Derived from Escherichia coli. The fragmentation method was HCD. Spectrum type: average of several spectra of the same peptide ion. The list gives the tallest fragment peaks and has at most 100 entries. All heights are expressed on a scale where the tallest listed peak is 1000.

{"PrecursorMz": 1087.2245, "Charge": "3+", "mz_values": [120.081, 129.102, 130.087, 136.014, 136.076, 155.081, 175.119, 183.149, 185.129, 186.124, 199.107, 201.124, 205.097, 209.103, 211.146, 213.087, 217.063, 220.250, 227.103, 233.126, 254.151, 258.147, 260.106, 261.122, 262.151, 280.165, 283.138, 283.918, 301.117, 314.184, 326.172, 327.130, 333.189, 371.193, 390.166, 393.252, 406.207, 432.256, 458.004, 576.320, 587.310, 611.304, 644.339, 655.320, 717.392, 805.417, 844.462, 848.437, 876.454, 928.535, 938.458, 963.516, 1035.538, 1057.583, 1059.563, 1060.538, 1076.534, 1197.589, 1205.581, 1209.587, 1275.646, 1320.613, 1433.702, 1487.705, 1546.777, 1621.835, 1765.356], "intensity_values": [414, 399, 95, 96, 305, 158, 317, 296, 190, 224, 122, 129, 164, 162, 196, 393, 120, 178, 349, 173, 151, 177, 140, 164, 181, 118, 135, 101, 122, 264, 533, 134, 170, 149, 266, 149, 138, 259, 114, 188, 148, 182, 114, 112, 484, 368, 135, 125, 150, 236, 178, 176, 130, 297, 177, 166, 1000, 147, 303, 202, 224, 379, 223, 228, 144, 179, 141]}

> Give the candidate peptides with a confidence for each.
{"KTLLC(cam)QALMSEPDLLILDEPFDGLDVASR": "99%"}

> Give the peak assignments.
[(120.081, "F immonium"), (175.119, "y1"), (258.147, "internal VAS"), (262.151, "y2"), (326.172, "internal PDL"), (333.189, "y3"), (432.256, "y4"), (717.392, "y7"), (848.437, "b15-H2O^2+"), (928.535, "b8"), (1059.563, "b9"), (1076.534, "y10"), (1205.581, "y11"), (1275.646, "b11"), (1320.613, "y12"), (1433.702, "y13"), (1487.705, "b13"), (1546.777, "y14")]

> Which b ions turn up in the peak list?
b8, b9, b11 and b13.